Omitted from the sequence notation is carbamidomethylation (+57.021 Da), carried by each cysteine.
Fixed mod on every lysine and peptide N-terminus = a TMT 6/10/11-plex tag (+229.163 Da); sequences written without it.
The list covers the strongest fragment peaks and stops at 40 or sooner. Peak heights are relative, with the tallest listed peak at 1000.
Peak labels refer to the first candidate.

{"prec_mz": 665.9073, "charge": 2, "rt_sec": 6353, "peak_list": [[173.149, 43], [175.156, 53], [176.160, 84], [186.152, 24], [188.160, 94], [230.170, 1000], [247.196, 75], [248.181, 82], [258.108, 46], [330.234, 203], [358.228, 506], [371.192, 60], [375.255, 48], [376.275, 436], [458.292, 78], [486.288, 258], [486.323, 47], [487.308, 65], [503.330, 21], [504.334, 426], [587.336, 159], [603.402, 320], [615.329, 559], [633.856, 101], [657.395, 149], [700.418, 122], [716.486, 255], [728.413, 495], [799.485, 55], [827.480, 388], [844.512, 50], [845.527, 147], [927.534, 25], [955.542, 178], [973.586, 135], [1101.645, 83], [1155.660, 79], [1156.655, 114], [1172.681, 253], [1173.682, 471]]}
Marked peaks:
- 376.275: y1
- 504.334: y2
- 603.402: y3
- 716.486: y4
- 845.527: y5
- 973.586: y6
- 358.228: b1
- 486.288: b2
- 615.329: b3
- 728.413: b4
- 827.480: b5
- 955.542: b6
- 486.323: y2-H2O
- 487.308: y2-NH3
- 330.234: a1
- 458.292: a2
- 587.336: a3
- 700.418: a4
- 799.485: a5
- 657.395: parent-NH3 2+
- 258.108: internal-QE
- 371.192: internal-QEL
- 230.170: cleaved tag
Top candidate: QQELVQK
Conf.: firm, 99%
Could also be: -
Modifications: only the fixed ones; Formula: C53[13C]8H105N13[15N]2O17; Calculated mass: 1329.8022 Da; Precursor error: -1.6 ppm; Matched intensity: 78%; Cleavages seen: 6 of 6; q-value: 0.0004; From protein: Myotubularin-related protein 5 (SBF1, O95248)

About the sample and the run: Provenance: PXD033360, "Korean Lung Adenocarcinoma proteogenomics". Sample organism: Homo sapiens. The sample: material: lung tissue; clinical group: never-smoker lung adenocarcinoma without EGFR or ALK alteration; extract: tryptic peptides, high-pH reversed-phase fraction, global proteome; fraction: 14. The sample was digested using trypsin. Instrument: Q Exactive (fragmentation by HCD).